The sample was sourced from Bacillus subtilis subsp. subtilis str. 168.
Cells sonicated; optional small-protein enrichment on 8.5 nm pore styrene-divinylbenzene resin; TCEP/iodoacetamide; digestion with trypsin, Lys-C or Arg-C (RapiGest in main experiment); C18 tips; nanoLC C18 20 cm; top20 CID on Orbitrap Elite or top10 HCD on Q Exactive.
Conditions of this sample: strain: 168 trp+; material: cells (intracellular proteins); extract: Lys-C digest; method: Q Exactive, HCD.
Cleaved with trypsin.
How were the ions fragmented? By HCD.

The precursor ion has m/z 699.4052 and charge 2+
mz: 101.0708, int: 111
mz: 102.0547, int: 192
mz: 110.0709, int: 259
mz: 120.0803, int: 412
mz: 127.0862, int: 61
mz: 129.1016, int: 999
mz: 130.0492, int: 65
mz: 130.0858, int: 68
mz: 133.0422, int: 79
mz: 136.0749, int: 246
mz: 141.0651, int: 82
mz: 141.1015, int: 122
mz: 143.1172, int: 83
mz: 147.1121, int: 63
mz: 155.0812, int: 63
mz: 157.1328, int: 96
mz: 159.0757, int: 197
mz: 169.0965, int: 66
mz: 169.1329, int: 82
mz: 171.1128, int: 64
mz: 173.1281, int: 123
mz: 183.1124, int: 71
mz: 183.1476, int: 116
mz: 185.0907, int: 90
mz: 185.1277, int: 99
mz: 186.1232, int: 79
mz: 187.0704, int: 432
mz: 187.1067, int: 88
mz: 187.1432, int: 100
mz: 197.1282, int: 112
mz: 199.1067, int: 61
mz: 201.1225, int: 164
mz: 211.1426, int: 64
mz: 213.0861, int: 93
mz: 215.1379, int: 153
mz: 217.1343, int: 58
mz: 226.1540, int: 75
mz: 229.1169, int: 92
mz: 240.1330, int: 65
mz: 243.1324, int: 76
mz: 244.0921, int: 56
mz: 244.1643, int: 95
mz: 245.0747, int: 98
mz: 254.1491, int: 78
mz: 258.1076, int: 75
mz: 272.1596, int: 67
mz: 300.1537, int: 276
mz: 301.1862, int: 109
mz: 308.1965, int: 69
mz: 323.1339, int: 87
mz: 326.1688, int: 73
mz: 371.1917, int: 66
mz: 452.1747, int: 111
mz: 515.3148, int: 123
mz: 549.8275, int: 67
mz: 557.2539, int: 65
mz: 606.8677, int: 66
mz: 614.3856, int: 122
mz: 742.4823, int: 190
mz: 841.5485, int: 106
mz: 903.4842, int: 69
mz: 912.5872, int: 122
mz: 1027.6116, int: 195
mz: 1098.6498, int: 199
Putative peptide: DALADAVKVTLGPK, 99%
Calculated monoisotopic mass: 1396.7926 Da | Share of listed intensity explained: 45% | Bonds covered: 11 of 13 | From protein: Chaperonin GroEL (groEL, P28598) | Protein positions: 20-33
Fragment matches:
- 129.1016: y1-H2O
- 130.0858: y1-NH3
- 147.1121: y1
- 159.0757: a2
- 187.0704: b2
- 226.1540: y2-H2O
- 244.1643: y2
- 258.1076: int ADA
- 272.1596: a3
- 300.1537: b3
- 301.1862: y3
- 371.1917: b4
- 515.3148: y5
- 549.8275: y11++
- 557.2539: b6
- 614.3856: y6
- 742.4823: y7
- 841.5485: y8
- 912.5872: y9
- 1027.6116: y10
- 1098.6498: y11